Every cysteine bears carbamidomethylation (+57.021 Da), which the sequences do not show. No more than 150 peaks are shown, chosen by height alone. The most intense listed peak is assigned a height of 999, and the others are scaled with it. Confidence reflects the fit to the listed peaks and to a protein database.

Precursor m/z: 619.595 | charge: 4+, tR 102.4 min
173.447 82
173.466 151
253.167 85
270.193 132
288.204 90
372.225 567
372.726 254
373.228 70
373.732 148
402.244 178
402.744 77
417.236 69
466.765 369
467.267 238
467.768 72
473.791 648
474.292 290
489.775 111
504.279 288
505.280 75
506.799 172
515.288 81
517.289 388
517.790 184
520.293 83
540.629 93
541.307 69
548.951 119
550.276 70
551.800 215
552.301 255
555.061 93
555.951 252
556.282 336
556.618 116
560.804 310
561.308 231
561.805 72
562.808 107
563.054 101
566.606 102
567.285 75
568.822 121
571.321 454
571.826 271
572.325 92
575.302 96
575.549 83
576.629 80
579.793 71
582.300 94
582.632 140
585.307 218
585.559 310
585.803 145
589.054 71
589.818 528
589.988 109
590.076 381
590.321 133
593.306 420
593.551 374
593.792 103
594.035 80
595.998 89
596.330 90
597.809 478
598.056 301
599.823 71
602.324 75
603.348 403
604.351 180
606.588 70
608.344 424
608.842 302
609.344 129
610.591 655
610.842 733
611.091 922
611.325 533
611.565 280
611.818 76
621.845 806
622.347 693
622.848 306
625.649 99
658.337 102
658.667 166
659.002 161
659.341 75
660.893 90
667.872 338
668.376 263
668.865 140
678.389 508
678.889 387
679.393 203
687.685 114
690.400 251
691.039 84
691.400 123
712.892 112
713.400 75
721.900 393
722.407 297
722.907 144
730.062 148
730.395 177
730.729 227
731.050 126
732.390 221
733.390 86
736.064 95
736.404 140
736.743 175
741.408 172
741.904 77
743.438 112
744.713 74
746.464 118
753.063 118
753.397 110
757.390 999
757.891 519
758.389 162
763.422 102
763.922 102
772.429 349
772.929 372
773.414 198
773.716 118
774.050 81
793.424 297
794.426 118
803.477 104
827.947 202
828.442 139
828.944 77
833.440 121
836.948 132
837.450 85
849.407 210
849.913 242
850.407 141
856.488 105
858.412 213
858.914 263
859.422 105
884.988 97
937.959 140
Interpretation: IRPPPELETSLTERPSSPSLLR
Confidence: 0.99
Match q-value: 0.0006 | Organism: Mus musculus | Stretches of unproven order: I1-R2, P3-E6, P15-L20, L21-R22
Explained peaks:
253.167  b2-17
270.193  b2
288.204  y2
402.244  b7(2+)
402.744  b7(2+) iso1
466.765  b8(2+)
467.267  b8(2+) iso1
467.768  b8(2+) iso2
506.799  y9(2+)
515.288  y14(3+)
517.289  b9(2+)
517.790  b9(2+) iso1
540.629  b14(3+)
551.800  b10-18(2+)
552.301  y20(4+)
560.804  b10(2+)
561.308  b10(2+) iso1
561.805  b10(2+) iso2
562.808  y10-17(2+)
571.321  y10(2+)
571.826  y10(2+) iso1
572.325  y10(2+) iso2
595.998  y16(3+)
596.330  y16(3+) iso1
608.344  b11-18(2+)
608.842  b11-18(2+) iso1
609.344  b11-18(2+) iso2
621.845  y11(2+)
622.347  y11(2+) iso1
622.848  y11(2+) iso2
667.872  b12(2+)
668.376  b12(2+) iso1
678.389  y12(2+)
678.889  y12(2+) iso1
679.393  y12(2+) iso2
690.400  b6
691.400  b6 iso1
712.892  y13-18(2+)
713.400  y13-18(2+) iso1
721.900  y13(2+)
722.407  y13(2+) iso1
722.907  y13(2+) iso2
730.062  b20(3+)
730.395  b20(3+) iso1
730.729  b20(3+) iso2
732.390  b13(2+)
736.064  y20(3+)
736.404  y20(3+) iso1
736.743  y20(3+) iso2
763.422  y14-18(2+)
763.922  y14-18(2+) iso1
772.429  y14(2+)
772.929  y14(2+) iso1
803.477  b7
827.947  y15-18(2+)
828.442  y15-18(2+) iso1
828.944  y15-18(2+) iso2
836.948  y15(2+)
837.450  y15(2+) iso1
856.488  y8
884.988  y16-17(2+)

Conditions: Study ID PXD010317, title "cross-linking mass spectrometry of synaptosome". Sample from Mus musculus. Conditions of this sample: run type: fraction series; strain: C57BL/6; material: cerebellum; extract: synaptosome fraction; treatment: DSSO cross-linking; fraction: SCX fraction 18. Proteins were cut into peptides with trypsin. Acquired on LTQ Orbitrap Elite with CID.